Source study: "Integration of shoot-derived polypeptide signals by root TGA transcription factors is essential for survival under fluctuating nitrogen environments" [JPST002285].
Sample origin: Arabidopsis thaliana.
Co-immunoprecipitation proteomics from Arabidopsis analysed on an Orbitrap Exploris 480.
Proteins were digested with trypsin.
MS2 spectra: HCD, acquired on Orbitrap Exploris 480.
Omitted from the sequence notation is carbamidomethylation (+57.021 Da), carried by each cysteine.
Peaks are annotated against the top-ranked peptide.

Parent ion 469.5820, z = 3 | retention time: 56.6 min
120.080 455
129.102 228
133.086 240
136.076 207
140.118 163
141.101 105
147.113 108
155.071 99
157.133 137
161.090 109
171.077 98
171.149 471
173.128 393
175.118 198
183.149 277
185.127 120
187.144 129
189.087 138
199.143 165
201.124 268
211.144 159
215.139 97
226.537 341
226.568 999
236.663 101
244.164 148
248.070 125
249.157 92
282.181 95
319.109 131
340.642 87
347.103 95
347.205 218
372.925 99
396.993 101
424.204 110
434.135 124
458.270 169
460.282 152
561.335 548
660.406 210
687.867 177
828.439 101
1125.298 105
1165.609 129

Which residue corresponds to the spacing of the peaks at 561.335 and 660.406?
The difference is 99.071, which corresponds to valine (V), residue mass 99.068.

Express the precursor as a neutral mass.
1405.724 Da [(m/z − 1.00728) × 3].

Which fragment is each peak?
175.118 [y1], 347.205 [y3], 460.282 [y4], 561.335 [y5], 660.406 [y6], 201.124 [b2], 173.128 [a2], 319.109 [SCA internal], 347.103 [CAD internal], 434.135 [SCAD internal]

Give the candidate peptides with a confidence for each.
TVSCADIVTLATR (confidence 99%)

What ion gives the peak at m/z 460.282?
The signal at m/z 460.282 is annotated y4: the last 4 residues (LATR), charge 1+.